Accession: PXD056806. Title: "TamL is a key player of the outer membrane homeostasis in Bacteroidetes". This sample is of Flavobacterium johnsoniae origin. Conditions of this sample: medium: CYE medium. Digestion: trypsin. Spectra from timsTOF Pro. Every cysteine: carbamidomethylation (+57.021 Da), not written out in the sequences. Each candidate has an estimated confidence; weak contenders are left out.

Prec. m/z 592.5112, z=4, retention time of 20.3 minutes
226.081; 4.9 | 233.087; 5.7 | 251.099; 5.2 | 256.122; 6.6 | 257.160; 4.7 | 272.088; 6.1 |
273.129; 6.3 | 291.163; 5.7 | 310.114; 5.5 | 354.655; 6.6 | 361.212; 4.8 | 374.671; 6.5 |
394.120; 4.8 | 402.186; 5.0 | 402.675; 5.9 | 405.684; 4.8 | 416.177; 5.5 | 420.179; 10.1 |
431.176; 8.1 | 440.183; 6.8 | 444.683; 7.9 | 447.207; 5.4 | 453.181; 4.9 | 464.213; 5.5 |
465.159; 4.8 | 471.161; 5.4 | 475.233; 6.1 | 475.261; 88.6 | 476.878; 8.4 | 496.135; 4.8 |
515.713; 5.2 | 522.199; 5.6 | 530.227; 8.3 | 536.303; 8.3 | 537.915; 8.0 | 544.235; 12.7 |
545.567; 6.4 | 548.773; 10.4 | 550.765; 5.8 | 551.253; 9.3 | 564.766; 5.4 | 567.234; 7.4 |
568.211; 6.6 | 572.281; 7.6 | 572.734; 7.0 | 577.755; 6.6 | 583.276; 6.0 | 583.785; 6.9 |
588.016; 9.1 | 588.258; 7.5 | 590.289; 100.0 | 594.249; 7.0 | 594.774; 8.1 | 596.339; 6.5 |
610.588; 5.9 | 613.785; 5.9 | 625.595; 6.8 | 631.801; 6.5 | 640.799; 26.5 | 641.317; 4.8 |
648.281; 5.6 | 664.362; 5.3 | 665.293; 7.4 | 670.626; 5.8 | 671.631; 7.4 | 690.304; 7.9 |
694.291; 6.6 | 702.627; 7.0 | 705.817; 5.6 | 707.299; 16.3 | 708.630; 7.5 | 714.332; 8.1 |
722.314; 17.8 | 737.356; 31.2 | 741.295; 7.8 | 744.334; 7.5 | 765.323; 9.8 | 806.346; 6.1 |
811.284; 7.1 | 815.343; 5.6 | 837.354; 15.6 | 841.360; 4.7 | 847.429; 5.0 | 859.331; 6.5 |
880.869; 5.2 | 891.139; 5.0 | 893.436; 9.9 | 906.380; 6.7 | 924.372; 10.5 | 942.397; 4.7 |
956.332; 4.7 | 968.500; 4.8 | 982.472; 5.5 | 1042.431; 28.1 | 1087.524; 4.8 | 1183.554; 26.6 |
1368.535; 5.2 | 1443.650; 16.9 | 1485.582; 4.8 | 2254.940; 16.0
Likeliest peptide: LDQHGNGN(+0.98)SYGKDQDFDGGSVR (tentative, 55%) / LDQHGN(+0.98)GNSYGKDQDFDGGSVR (tentative, 40%)
Taxon: Flavobacterium johnsoniae
Annotated peaks under the best match:
mz,ion
361.21,y3
475.26,y5
590.29,y6
737.36,y7
640.80,y12²⁺
1443.65,y13
551.25,b5
665.29,b6
722.31,b7
837.35,b8
924.37,b9
544.24,b10²⁺
572.73,b11²⁺
694.29,b13²⁺
257.16,y2-NH3
572.28,y6-H2O
631.80,y12-H2O²⁺
648.28,b6-NH3
906.38,b9-H2O
880.87,b16-NH3²⁺
588.02,precursor-H2O⁴⁺
588.26,precursor-NH3⁴⁺
464.21,int(YGKD)